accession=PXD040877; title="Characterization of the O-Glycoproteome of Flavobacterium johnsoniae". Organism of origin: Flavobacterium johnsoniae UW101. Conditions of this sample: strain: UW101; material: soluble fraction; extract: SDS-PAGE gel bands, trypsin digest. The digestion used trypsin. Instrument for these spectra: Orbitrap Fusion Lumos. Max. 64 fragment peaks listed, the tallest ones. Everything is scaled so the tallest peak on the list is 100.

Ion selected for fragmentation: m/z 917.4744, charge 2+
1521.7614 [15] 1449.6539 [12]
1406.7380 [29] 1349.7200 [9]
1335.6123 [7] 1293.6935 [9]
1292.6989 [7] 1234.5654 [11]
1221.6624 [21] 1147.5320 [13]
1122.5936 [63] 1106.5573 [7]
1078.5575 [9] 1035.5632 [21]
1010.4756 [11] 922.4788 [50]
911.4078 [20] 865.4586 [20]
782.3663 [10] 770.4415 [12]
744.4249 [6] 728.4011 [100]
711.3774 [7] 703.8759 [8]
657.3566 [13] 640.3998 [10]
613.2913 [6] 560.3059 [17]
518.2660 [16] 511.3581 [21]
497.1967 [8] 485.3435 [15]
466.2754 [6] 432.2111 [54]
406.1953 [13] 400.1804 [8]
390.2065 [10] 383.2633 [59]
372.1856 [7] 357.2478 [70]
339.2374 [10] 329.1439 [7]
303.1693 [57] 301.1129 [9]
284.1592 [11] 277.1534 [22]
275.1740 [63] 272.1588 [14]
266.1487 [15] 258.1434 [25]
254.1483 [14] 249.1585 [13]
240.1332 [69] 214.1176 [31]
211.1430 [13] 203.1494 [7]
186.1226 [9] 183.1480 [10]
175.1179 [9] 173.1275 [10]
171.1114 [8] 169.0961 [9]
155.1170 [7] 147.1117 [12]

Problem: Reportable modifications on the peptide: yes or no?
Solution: Yes, the peptide carries deamidation on N4.

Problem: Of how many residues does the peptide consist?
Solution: Residues: 20.

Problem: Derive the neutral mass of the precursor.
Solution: Computed: 1832.934 Da. Method: (m/z − 1.00728) × 2.

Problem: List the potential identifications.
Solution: VNVN[Deamidated]GGAVSLGHPLGASGAR (high)

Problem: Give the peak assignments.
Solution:
- y1, 175.12
- y4, 390.21
- y6, 518.27
- y8, 728.40
- y9, 865.46
- y10, 922.48
- y11, 1035.56
- y12, 1122.59
- y13, 1221.66
- y14, 1292.70
- y15, 1349.72
- y16, 1406.74
- y16^2+, 703.88
- y17, 1521.76
- b2, 214.12
- b7, 613.29
- b12, 1106.56
- y8-NH3, 711.38
- b9-NH3, 782.37
- a2, 186.12
- a12, 1078.56
- int(AVS-H2O), 240.13
- int(AVS), 258.14
- int(N[Deamidated]GGA), 301.11
- int(NVN[Deamidated]), 329.14
- y14 13C, 1293.69